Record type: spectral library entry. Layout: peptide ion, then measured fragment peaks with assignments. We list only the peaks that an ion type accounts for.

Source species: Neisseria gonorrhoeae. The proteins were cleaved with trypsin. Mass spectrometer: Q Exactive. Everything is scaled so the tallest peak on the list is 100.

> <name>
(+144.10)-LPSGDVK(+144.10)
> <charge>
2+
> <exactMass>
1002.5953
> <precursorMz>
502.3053
peak 145.109 / 53 cleaved tag
peak 157.097 / 2 int PS-CO
peak 185.092 / 3 int PS
peak 230.199 / 17 a1
peak 258.194 / 13 b1
peak 260.088 / 3 int SGD
peak 291.215 / 55 y1
peak 357.140 / 18 int PSGD
peak 373.711 / 3 y6++
peak 390.284 / 90 y2
peak 456.212 / 2 int PSGDV
peak 505.310 / 4 y3
peak 562.330 / 15 y4
peak 614.331 / 5 b5
peak 631.352 / 3 y5-H2O
peak 649.363 / 25 y5
peak 746.416 / 100 y6
P(correct): 99%